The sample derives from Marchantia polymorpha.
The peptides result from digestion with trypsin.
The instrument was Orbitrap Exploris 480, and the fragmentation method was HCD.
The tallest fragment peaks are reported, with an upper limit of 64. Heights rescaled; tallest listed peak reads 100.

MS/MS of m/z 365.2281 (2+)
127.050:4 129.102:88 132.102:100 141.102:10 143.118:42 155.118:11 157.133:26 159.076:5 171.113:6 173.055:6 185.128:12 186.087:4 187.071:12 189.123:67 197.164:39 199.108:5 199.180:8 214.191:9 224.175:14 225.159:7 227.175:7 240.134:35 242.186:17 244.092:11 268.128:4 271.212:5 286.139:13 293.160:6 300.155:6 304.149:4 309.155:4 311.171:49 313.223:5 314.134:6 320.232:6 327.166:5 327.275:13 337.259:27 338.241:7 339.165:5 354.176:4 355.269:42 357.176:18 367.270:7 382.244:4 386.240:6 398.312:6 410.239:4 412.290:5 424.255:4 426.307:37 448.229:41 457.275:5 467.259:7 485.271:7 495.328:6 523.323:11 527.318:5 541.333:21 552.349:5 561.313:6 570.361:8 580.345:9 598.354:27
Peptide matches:
#1 KLIADGL, 0.98
Modifications: none
Chemical formula: C33H60N8O10
Calculated mass: 728.4432 Da
Precursor error: -2.2 ppm
Share of listed intensity explained: 55%
Measured neutral mass: 728.442 Da
Specificity: one end was not made by the enzyme
Peak assignments: y1 132.102, int IA-28 157.133, int AD-28 159.076, y2-18 171.113, int DG 173.055, int IA 185.128, int AD 187.071, y2 189.123, int LI-28 199.180, a2 214.191, b2-18 224.175, b2-17 225.159, int LI 227.175, b2 242.186, int ADG 244.092, y3-18 286.139, int IAD 300.155, y3 304.149, a3 327.275, b3-18 337.259, b3-17 338.241, b3 355.269, y4-18 357.176, a4 398.312, b4 426.307, b5-18 523.323, b5 541.333, a6 570.361, b6-18 580.345, b6 598.354